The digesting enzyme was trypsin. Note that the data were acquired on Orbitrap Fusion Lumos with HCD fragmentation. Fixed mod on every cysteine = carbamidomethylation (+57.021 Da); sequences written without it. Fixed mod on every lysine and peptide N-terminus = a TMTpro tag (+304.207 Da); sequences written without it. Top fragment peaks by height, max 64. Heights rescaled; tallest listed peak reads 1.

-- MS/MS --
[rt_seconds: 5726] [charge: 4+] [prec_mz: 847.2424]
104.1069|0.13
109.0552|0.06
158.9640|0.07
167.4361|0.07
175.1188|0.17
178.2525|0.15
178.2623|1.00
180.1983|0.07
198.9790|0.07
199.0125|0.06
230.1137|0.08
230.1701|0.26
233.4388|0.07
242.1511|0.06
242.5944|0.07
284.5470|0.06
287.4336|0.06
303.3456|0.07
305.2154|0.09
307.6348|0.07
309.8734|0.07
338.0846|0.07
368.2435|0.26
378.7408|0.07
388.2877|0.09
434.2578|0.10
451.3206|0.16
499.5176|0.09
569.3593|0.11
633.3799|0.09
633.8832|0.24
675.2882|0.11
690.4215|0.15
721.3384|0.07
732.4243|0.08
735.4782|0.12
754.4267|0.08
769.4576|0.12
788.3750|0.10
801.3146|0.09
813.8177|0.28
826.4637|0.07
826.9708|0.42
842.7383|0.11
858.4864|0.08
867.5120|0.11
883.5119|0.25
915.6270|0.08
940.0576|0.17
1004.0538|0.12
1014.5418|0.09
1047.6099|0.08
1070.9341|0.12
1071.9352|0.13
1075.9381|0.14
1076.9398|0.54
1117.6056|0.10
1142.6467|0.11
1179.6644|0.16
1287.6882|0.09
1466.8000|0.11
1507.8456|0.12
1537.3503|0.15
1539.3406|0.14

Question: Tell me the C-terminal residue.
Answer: R = arginine.

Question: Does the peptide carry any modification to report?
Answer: No modifications to list.

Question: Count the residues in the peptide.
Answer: The peptide has 22 residues.

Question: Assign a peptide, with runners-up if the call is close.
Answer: ESLKAELGTDLLSQLSLEDQKR
Match confidence: 0.99

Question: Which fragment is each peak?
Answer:
| m/z | ion |
|---|---|
| 175.1188 | y1 |
| 305.2154 | intact tag |
| 368.2435 | y3++ |
| 434.2578 | b1 |
| 569.3593 | b5++ |
| 633.8832 | b6++ |
| 690.4215 | b7++ |
| 735.4782 | y3 |
| 754.4267 | y10++ |
| 769.4576 | b9++ |
| 826.9708 | b10++ |
| 842.7383 | prec-H2O++++ |
| 867.5120 | y12++ |
| 883.5119 | b11++ |
| 940.0576 | b12++ |
| 1004.0538 | y15++ |
| 1047.6099 | b14++ |
| 1179.6644 | y7 |
| 1507.8456 | y10 |

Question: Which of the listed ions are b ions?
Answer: b1, b5, b6, b7, b9, b10, b11, b12 and b14.

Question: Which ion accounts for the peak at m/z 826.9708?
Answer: The m/z 826.9708 peak is b10++, meaning the first 10 residues (ESLKAELGTD), charge 2+.